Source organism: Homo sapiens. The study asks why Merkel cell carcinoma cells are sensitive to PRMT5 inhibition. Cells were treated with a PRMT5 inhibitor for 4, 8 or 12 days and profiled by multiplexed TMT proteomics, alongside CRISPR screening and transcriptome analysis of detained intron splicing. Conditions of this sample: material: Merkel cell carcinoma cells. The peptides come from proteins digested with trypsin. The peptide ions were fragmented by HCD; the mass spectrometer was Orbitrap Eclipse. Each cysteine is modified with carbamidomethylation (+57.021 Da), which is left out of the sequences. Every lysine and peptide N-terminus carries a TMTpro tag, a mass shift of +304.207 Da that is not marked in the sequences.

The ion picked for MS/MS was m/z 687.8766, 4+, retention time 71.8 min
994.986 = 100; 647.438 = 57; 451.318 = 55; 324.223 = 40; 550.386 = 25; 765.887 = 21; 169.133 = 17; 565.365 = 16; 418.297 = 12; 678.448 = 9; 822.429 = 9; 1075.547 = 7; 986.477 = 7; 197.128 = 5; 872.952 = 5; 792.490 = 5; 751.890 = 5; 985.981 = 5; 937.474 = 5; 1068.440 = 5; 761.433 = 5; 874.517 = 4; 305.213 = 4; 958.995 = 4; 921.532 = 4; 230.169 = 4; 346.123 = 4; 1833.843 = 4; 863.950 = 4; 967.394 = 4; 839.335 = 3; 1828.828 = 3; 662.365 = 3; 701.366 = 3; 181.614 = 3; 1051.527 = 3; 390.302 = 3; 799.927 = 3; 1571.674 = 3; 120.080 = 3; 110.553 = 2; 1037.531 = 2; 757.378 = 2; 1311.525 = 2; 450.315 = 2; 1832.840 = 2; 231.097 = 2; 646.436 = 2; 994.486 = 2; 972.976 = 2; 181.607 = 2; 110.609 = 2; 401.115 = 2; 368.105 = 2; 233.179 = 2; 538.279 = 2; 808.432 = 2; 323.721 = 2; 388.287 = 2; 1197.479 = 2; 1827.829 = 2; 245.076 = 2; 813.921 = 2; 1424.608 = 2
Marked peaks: 451.318: y1+ +K, 550.386: y2+ +V, 647.438: y3+ +P, 324.223: y3++, 799.927: y11++, 863.950: y12++ +Q, 418.297: b1+ +L, 565.365: b2+ +F, 678.448: b3+ +L, 792.490: b4+ +N, 921.532: b5+ +E, 390.302: a1+, 169.133: internal PV-CO, 197.128: internal PV, 231.097: internal ET, 245.076: internal ED, 346.123: internal TED, 120.080: imm(F), 305.213: whole tag
Putative peptide: LFLNETQTQEITEDIPVK, carrying a sodium ion in place of a proton (+21.982 Da) at an undetermined site
Confidence: fairly high, 90%
Protein: Isoleucine--tRNA ligase, cytoplasmic (IARS1, P41252) | Protein positions: 1227-1244 | Protein's organism: Homo sapiens | Observed mass: 2747.477 Da